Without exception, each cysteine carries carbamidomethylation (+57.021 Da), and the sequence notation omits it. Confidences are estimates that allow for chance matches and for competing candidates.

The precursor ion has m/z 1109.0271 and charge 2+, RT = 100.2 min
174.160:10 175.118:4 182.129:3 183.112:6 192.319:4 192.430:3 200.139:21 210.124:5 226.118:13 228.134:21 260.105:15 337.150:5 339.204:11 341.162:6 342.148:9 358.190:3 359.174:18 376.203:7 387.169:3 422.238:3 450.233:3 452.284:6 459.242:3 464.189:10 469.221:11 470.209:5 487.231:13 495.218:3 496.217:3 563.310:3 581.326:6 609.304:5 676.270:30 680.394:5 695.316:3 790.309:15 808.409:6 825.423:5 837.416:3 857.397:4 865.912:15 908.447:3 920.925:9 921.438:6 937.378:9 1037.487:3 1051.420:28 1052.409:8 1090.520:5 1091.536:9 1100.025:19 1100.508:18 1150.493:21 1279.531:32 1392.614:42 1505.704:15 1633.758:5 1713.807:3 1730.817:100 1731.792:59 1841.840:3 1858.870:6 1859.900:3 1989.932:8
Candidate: QVMQPQILEVNFNPDCER 99%
Modified residues: only the fixed ones
Theoretical neutral mass: 2216.0354 Da
Precursor mass error: +1.9 ppm
Cleavages seen: 14 of 17
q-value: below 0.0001
Measured neutral mass: 2216.040 Da
Fragment assignments:
m/z 175.118: y1
m/z 200.139: a2
m/z 210.124: b2-H2O
m/z 226.118: int QP
m/z 228.134: b2
m/z 260.105: int MQ
m/z 339.204: int PQI
m/z 341.162: b3-H2O
m/z 342.148: b3-NH3
m/z 359.174: b3
m/z 452.284: int PQIL
m/z 464.189: y3
m/z 469.221: b4-H2O
m/z 470.209: b4-NH3
m/z 487.231: b4
m/z 581.326: int PQILE
m/z 676.270: y5
m/z 680.394: int PQILEV
m/z 695.316: b6-NH3
m/z 790.309: y6
m/z 808.409: b7-NH3
m/z 825.423: b7
m/z 857.397: y14-NH3++
m/z 865.912: y14++
m/z 920.925: y15-H2O++
m/z 937.378: y7
m/z 1051.420: y8
m/z 1100.025: p-H2O++
m/z 1100.508: p-NH3++
m/z 1150.493: y9
m/z 1279.531: y10
m/z 1392.614: y11
m/z 1505.704: y12
m/z 1633.758: y13
m/z 1730.817: y14
m/z 1841.840: y15-NH3
m/z 1858.870: y15
m/z 1989.932: y16

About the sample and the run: The sample was prepared from Cricetulus griseus. Sample details: strain: CHO-K1 (monoclonal antibody producing); material: cells; medium: SFM-II; treatment: temperature shift to 31 °C. The protein sample was treated with trypsin for digestion. Instrument and fragmentation method: Orbitrap Eclipse, HCD.